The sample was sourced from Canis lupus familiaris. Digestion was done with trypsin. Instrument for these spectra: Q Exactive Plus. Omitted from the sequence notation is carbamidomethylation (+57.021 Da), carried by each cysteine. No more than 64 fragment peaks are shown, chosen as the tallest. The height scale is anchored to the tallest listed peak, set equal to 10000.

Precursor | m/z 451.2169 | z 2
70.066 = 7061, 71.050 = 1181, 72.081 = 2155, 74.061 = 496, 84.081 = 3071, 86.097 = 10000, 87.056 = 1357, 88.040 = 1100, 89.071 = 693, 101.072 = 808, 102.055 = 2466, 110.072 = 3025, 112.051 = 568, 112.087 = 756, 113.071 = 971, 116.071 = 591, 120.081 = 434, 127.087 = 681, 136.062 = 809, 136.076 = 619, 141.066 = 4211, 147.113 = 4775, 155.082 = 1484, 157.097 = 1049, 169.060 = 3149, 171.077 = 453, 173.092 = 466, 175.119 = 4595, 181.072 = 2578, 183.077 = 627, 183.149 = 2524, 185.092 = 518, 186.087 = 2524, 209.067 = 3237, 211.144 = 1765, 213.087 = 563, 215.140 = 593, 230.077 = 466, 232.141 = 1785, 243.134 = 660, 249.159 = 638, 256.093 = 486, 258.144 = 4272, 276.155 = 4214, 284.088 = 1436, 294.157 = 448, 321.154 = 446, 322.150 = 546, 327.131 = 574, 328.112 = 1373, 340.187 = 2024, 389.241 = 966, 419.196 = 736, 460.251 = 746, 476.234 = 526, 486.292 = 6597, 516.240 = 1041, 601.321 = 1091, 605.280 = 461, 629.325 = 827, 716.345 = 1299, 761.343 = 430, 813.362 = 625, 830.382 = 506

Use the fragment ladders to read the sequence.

The precursor's neutral mass is 900.419 Da, given m/z 451.2169 and charge 2+.

y series read C-terminus first; origin at water plus a proton (19.018):
y1 147.113: +128.095 = K
y2 276.155: +129.042 = E
y3 389.241: +113.086 = L/I
y4 486.292: +97.051 = P
y5 601.321: +115.029 = D
y6 716.345: +115.024 = D
y7 830.382: +114.037 = N
The gap from the last y ion to the whole peptide (MH+) is 71.04, which corresponds to A

The assignment is ANDDPIEK, and calculation gives its mass as 900.419 Da. Note that the steps do not separate L from I.

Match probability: 99%
What each peak is: 147.11 [y1+], 276.16 [y2+], 389.24 [y3+], 486.29 [y4+], 601.32 [y5+], 716.35 [y6+], 830.38 [y7+], 186.09 [b2+], 258.14 [y2-H2O+], 813.36 [y7-NH3+], 169.06 [b2-NH3+], 284.09 [b3-NH3+], 183.15 [internal PI-CO], 185.09 [internal DP-CO], 211.14 [internal PI], 213.09 [internal DP], 215.14 [internal IE-CO], 230.08 [internal ND], 243.13 [internal IE], 328.11 [internal DDP], 340.19 [internal PIE], 70.07 [imm(P)], 84.08 [imm(K-NH3)], 86.10 [imm(L/I)], 87.06 [imm(N)], 88.04 [imm(D)], 102.06 [imm(E)]